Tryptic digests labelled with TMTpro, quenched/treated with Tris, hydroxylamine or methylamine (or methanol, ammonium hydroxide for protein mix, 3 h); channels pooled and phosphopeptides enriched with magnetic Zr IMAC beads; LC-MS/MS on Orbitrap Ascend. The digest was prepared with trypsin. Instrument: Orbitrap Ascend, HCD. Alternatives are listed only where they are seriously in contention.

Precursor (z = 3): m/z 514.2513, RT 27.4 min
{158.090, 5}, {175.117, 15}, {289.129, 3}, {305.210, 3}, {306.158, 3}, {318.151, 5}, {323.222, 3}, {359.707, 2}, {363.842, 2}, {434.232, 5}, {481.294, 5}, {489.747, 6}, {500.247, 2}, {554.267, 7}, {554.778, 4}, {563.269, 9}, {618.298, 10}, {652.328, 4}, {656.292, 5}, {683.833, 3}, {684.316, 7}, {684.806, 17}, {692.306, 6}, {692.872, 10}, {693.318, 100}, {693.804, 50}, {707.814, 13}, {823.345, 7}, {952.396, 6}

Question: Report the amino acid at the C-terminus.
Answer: Arginine, symbol R.

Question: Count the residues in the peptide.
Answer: The peptide is 9 residues long.

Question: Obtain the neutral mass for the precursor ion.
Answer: In daltons, 1539.732, from (m/z − 1.00728) × 3.

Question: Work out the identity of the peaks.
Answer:
mz,ion
175.117,y1 +R
306.158,y2 +M
563.269,y4 +EQ
692.306,y5 +E
823.345,y6 +M
952.396,y7 +E
359.707,b3 2+ +(+304.21)-QRE
489.747,b5 2+ +ME
554.267,b6 2+ +E
618.298,b7 2+ +Q
683.833,b8 2+ +M
158.090,y1-NH3
289.129,y2-NH3
305.210,cleaved tag

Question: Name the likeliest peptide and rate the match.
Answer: (+304.21)-QREMEEQMR (99%)

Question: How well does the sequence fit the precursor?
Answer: The calculated value is m/z 514.2559, and the resulting error is -8.9 ppm.

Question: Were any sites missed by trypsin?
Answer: 1 left uncut: after R2.

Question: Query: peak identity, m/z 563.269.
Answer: Peak at m/z 563.269, assigned y4: the last 4 residues (EQMR), charge 1+.